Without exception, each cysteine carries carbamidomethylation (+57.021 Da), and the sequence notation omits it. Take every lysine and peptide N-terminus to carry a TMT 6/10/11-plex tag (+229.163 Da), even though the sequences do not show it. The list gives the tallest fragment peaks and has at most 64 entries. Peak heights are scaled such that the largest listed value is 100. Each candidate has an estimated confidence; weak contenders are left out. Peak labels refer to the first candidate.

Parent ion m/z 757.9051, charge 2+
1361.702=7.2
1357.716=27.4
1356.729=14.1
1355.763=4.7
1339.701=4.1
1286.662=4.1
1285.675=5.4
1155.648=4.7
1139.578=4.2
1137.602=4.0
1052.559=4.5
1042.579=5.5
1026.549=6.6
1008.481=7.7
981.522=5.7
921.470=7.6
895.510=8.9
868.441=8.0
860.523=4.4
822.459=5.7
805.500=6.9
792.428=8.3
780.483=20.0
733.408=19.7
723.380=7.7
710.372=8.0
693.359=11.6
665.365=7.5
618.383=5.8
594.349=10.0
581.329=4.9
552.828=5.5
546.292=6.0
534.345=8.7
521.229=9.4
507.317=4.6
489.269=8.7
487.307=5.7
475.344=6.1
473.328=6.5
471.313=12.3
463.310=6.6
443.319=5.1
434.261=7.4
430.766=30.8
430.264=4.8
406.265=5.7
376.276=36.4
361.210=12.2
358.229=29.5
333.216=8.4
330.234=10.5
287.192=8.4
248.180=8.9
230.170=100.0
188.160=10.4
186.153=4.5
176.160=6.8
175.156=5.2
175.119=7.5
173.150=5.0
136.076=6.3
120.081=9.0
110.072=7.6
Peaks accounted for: 376.276 -> y(1) +K; 507.317 -> y(2) +M; 594.349 -> y(3) +S; 822.459 -> y(5) +VE; 1026.549 -> y(7) +GF; 361.210 -> b(1) +M; 489.269 -> b(2) +Q; 546.292 -> b(3) +G; 693.359 -> b(4) +F; 792.428 -> b(5) +V; 921.470 -> b(6) +E; 333.216 -> a(1); 665.365 -> a(4); 120.081 -> imm. F; 230.170 -> whole tag
Plausible peptides: {"MQGFVESMK": "strong, 90%"}
Matched intensity: 36%; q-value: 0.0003; Protein: Thrombospondin-3 (THBS3, P49746); Position in protein: 180-188; Taxon: Homo sapiens; Precursor neutral mass: 1513.796 Da

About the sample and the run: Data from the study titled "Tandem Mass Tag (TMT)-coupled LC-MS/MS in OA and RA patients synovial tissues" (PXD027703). The sample under study is from Homo sapiens. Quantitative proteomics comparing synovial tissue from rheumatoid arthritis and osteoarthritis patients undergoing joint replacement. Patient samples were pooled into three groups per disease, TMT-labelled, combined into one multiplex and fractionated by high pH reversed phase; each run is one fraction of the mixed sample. Synovial tissue lysed in SDT buffer (SDS, Tris, DTT), trypsin digestion, TMT labelling, high pH reversed-phase fractionation into fractions, LC-MS/MS on Q Exactive. Conditions of this sample: run type: fraction series; material: synovial tissue; mixed groups: rheumatoid arthritis pools and osteoarthritis pools; extract: high pH reversed-phase peptide fraction. The digestion used trypsin. The spectra come from Q Exactive, and fragmentation was by HCD.